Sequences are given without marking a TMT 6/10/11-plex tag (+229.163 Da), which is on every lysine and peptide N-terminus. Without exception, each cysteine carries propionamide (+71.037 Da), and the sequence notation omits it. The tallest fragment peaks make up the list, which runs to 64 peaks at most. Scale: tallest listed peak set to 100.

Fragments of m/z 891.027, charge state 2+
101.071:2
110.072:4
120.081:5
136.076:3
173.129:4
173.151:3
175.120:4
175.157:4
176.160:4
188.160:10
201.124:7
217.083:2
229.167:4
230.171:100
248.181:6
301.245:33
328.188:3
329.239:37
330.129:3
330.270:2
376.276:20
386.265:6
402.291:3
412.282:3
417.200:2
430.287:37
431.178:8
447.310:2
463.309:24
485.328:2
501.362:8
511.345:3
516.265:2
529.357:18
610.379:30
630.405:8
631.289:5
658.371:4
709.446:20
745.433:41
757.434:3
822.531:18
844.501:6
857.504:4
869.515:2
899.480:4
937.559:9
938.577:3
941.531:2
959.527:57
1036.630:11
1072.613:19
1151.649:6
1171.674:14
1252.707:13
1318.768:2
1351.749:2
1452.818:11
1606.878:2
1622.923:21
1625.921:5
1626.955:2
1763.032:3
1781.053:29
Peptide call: VTVTDVDIVFSK
Probability: 99%
Modifications: only the fixed ones
Calculated mass: 1780.0388 Da
Matched intensity: 83%
Bond coverage: 11 of 11
From protein: Tubulin polymerization-promoting protein (Tppp, Q7TQD2)
Position in protein: 90-101
Organism: Mus musculus
Peptide ends: one end was not made by the enzyme
Peak annotations: y1 at 376.276, y2 at 463.309, y3 at 610.379, y4 at 709.446, y5 at 822.531, y6 at 937.559, y7 at 1036.630, y8 at 1151.649, y9 at 1252.707, y11 at 1452.818, b1 at 329.239, b2 at 430.287, b3 at 529.357, b4 at 630.405, b5 at 745.433, b6 at 844.501, b7 at 959.527, b8 at 1072.613, b9 at 1171.674, b2-H2O at 412.282, b3-H2O at 511.345, a1 at 301.245, a2 at 402.291, a3 at 501.362, precursor at 1781.053, internal-TV-CO at 173.129, internal-TV at 201.124, internal-TD at 217.083, internal-VDI at 328.188, internal-DVD at 330.129, internal-TVTD at 417.200, internal-TDVD at 431.178, imm. F at 120.081, intact tag at 230.171

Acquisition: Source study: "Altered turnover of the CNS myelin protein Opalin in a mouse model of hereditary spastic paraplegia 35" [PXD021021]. Source species: Mus musculus. Sample details: material: brain myelin; mixed conditions: wild type and FA2H knockout at 6, 13 and 17 months. The proteins underwent trypsin digestion. Acquisition instrument: LTQ Orbitrap Velos. The software merged each recognised isotope cluster into one peak at charge 1.